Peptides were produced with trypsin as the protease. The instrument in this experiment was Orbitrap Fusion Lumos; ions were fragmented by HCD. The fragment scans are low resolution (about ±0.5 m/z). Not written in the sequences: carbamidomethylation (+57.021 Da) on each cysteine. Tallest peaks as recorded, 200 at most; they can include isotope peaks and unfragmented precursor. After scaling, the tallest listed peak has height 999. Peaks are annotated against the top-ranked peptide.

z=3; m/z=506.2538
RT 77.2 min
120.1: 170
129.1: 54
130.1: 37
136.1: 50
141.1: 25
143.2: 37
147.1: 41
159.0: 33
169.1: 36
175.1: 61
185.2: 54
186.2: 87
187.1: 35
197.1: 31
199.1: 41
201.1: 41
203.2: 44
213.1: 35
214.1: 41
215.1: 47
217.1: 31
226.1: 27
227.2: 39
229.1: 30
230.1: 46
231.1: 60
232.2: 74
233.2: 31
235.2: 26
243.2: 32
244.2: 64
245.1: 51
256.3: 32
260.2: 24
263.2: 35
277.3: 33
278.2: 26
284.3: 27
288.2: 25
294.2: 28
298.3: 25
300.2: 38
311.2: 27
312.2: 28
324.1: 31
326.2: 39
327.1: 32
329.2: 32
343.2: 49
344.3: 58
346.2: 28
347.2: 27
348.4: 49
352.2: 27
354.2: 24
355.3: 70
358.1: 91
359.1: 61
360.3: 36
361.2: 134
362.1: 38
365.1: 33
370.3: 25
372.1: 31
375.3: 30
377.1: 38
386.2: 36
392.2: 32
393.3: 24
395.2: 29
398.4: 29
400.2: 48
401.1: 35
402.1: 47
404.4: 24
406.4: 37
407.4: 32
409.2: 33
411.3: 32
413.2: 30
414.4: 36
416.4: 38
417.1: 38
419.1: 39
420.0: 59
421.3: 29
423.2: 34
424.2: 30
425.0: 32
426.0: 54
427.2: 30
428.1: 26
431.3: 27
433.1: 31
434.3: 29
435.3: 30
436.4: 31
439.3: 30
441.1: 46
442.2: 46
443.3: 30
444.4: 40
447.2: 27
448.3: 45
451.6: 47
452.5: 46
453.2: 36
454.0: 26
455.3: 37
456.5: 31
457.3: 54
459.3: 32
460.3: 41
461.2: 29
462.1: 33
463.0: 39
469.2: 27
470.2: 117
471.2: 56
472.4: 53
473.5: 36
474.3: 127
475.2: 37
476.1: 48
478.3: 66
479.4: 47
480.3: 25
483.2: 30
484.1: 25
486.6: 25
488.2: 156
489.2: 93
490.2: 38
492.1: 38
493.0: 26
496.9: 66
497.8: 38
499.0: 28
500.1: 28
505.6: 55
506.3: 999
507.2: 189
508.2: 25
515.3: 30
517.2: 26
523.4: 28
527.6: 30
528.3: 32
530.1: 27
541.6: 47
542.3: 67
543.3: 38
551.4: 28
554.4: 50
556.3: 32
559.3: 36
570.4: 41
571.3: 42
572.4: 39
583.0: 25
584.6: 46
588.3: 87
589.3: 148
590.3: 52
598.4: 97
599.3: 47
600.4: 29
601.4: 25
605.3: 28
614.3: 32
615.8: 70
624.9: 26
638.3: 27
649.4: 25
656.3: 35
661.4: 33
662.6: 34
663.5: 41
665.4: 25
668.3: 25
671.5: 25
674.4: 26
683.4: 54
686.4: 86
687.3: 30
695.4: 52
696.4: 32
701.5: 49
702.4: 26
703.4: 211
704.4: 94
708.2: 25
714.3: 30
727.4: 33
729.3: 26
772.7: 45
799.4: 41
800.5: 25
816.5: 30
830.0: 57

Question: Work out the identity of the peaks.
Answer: 703.4: y6+, 589.3: y5+, 361.2: y3+, 474.3: y4+, 704.4: y6+ isotope, 588.3: b5+, 232.2: y2+, 175.1: y1+, 231.1: b2+, 590.3: y5+ isotope, 362.1: y3+ isotope, 475.2: y4+ isotope, 816.5: y7+

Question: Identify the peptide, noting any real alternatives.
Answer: {"TELEDLLNDLEGR": "very high"}

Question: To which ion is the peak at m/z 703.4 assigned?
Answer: The annotation at m/z 703.4 is y6+, which stands for the last 6 residues (NDLEGR), charge 1+.

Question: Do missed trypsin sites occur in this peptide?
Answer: No missed cleavages.